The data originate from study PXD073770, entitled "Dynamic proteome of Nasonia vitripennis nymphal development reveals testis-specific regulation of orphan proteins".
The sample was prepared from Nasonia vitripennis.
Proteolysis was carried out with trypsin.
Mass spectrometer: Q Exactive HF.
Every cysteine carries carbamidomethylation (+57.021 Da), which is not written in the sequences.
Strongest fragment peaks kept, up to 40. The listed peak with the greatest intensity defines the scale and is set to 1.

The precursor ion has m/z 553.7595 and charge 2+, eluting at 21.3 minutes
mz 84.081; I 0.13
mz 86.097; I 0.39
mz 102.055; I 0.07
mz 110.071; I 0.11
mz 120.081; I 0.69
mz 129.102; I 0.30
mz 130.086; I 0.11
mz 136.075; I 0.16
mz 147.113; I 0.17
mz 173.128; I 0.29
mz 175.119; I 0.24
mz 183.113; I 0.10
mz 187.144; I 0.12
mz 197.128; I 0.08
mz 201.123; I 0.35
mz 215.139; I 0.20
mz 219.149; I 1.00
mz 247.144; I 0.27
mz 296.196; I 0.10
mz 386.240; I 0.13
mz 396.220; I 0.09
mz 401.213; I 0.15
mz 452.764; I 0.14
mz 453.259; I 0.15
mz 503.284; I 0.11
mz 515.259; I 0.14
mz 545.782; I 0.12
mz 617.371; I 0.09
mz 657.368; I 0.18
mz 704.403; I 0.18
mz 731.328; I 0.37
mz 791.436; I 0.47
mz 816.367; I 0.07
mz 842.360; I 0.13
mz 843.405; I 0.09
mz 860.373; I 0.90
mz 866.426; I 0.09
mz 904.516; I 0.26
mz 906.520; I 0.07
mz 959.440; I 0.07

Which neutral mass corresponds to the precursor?
1105.504 Da [(m/z − 1.00728) × 2].

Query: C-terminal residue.
That is arginine (R).

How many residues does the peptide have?
The peptide has 9 residues.

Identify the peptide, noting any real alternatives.
FVESENPER
P(correct): 99%

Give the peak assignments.
* 102.06 = imm(E)
* 120.08 = imm(F)
* 175.12 = y1
* 219.15 = a2
* 247.14 = b2
* 401.21 = y3
* 515.26 = y4
* 731.33 = y6
* 842.36 = y7-H2O
* 860.37 = y7
* 959.44 = y8